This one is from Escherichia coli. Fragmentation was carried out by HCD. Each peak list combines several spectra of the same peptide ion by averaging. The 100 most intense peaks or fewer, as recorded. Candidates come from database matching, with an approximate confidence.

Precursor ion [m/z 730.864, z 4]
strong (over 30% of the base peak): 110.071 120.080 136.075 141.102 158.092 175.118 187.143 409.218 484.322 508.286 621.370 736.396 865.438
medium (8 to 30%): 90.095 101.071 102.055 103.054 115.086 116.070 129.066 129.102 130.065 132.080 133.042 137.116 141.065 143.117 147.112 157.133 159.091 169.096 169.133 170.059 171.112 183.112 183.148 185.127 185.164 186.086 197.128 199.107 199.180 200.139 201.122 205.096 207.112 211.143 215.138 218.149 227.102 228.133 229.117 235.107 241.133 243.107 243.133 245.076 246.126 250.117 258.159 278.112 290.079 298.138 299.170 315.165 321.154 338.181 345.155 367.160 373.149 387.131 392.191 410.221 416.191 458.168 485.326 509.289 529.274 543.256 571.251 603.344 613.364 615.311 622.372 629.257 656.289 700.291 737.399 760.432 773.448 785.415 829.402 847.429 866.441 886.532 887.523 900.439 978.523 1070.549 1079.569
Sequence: APEC(cam)IEFANKHNM(ox)ALVTIEDLVAYR (firm, 99%)
Molecular formula: C128H202N34O40S2
Cleavages seen: 14 of 24
Source protein: 3,4-dihydroxy-2-butanone 4-phosphate synthase (ribB, P0A7J0)
Species: Escherichia coli
Fragment annotation:
| m/z | ion |
|---|---|
| 175.118 | y(1) |
| 338.181 | y(2) |
| 409.218 | y(3) |
| 508.286 | y(4) |
| 621.370 | y(5) |
| 736.396 | y(6) |
| 865.438 | y(7) |
| 978.523 | y(8) |
| 1079.569 | y(9) |
| 169.096 | b(2) |
| 298.138 | b(3) |
| 458.168 | b(4) |
| 571.251 | b(5) |
| 700.291 | b(6) |
| 158.092 | y(1)-NH3 |
| 321.154 | y(2)-NH3 |
| 392.191 | y(3)-NH3 |
| 847.429 | y(7)-H2O |
| 141.102 | a(2) |
| 543.256 | a(5) |
| 143.117 | int. VA-CO |
| 157.133 | int. AL-CO |
| 171.112 | int. VA |
| 183.112 | int. VT-H2O |
| 185.127 | int. AL |
| 186.086 | int. AN |
| 187.143 | int. TI-CO |
| 197.128 | int. TI-H2O |
| 199.107 | int. PE-CO |
| 201.122 | int. VT |
| 207.112 | int. AY-CO |
| 215.138 | int. TI |
| 227.102 | int. PE |
| 229.117 | int. DL |
| 235.107 | int. AY |
| 243.133 | int. IE |
| 245.076 | int. ED |
| 290.079 | int. EC(cam) |
| 387.131 | int. PEC(cam) |
| 629.257 | int. PEC(cam)IE |
| 102.055 | E immonium |
| 110.071 | H immonium |
| 120.080 | F immonium |
| 133.042 | C(cam) immonium |
| 136.075 | Y immonium |
| 410.221 | y(3) isotope |
| 509.289 | y(4) isotope |
| 622.372 | y(5) isotope |
| 737.399 | y(6) isotope |
| 866.441 | y(7) isotope |